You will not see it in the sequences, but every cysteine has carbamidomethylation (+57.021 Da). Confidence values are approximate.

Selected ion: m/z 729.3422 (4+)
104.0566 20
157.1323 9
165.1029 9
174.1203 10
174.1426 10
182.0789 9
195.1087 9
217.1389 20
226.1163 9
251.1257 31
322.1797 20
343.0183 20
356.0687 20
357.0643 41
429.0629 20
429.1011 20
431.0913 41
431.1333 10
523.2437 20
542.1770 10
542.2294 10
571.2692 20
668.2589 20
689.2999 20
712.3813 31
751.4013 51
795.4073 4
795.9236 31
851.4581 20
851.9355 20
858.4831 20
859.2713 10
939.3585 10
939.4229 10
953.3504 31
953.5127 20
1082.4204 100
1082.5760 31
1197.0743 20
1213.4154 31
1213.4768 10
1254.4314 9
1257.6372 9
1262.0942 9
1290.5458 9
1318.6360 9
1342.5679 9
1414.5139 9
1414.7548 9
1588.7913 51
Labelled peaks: 712.3813 y(5) | 953.5127 y(7) | 1082.5760 y(8) | 1414.7548 y(11) | 751.4013 y(12) 2+ | 1588.7913 y(13) | 851.4581 y(14) 2+ | 1262.0942 y(21) 2+ | 1318.6360 y(22) 2+ | 523.2437 b(4) | 1082.4204 b(9) | 1213.4768 b(10) | 251.1257 a(2)
Sequences that fit:
  MFIMDEADEMLSSGFKEQIYNIFR (90%)
PTMs: none; Formula: C130H196N30O40S3; Calculated monoisotopic mass: 2913.3387 Da; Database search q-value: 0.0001; Residues whose order the peaks leave open: M1-F2, D5-E9, G14-K16, Q18-I19, Y20-R24

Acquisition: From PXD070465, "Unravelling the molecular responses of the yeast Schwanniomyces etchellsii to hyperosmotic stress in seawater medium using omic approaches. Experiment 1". Cleavage enzyme: trypsin. Source instrument: TripleTOF 6600+.